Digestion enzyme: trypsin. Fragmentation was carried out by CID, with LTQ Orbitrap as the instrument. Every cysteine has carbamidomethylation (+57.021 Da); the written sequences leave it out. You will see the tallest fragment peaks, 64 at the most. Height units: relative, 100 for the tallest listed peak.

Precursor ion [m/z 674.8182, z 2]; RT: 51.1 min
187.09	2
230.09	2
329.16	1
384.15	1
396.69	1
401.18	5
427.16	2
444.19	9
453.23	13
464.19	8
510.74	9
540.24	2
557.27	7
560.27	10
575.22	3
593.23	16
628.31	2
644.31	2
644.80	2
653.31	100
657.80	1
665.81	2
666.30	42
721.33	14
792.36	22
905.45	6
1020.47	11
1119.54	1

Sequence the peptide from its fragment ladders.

The precursor is at m/z 674.8182, its charge is 2+, and its neutral mass is 1347.622 Da.

y ions: C-terminus first, starting mass water plus a proton (19.018):
y 464.19: +445.17 = an unassigned stretch
y 593.23: +129.04 = E
y 721.33: +128.10 = K
y 792.36: +71.03 = A
y 905.45: +113.09 = L/I
y 1020.47: +115.02 = D
y 1119.54: +99.07 = V
Remainder from the last y ion to MH+: 229.09 = maybe D + N, or Q + T; order not shown

b-ion ladder, read starting at the N-terminus, from a single proton (1.007):
b 230.09: +229.08 = maybe D + N; order not shown
b 329.16: +99.07 = V
b 444.19: +115.03 = D
b 557.27: +113.08 = L/I
b 628.31: +71.04 = A

So far the sequence reads <229.08>VDLAKE<445.17>, with masses in place of the unread parts. Leu and Ile weigh the same, so both are written L.

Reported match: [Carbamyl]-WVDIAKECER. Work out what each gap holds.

Gap 229.08 -> [Carbamyl]-W (229.085)
Gap 445.17 -> C[Carbamidomethyl]ER (445.174)
Whole peptide: calculated 1347.624 Da, measured 1347.622.

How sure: probable
Ion assignments: b_1 (230.09); b_2 (329.16); y_6^2+ (396.69); b_3 (444.19); y_7^2+ (453.23); y_3 (464.19); y_8^2+ (510.74); b_4 (557.27); y_9^2+ (560.27); y_4-18 (575.22); y_4 (593.23); b_5 (628.31); precursor-18^2+ (665.81); precursor-17^2+ (666.30); y_5 (721.33); y_6 (792.36); y_7 (905.45); y_8 (1020.47); y_9 (1119.54)